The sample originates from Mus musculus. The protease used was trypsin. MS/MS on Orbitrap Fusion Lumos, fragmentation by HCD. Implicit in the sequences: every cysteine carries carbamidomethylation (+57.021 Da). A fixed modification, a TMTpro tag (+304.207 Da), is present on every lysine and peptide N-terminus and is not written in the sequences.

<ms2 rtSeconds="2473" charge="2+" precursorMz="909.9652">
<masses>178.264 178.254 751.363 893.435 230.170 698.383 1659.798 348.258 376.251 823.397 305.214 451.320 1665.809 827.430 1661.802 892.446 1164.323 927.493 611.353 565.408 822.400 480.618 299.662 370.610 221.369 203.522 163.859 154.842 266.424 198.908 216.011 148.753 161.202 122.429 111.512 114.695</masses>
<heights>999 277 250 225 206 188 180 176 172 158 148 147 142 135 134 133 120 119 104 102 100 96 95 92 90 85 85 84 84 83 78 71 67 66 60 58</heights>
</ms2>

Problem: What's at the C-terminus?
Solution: Lysine, written K.

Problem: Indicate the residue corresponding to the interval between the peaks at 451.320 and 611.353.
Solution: The spacing of 160.033 matches cysteine (C) with carbamidomethylation, whose residue mass is 160.031.

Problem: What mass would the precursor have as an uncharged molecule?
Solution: (m/z − 1.00728) × 2 = 1817.916 Da.

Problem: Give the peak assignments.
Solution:
- 451.32: y1 +K
- 611.35: y2 +C
- 698.38: y3 +S
- 827.43: y4 +E
- 376.25: b1 +A
- 751.36: b4 +EMD
- 822.40: b5 +A
- 893.44: b6 +A
- 348.26: a1
- 305.21: whole tag

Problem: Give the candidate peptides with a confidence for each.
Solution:
#1 AEMDAAVESCK - 0.99

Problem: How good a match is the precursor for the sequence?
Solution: Expected m/z 909.9647; deviation +0.5 ppm.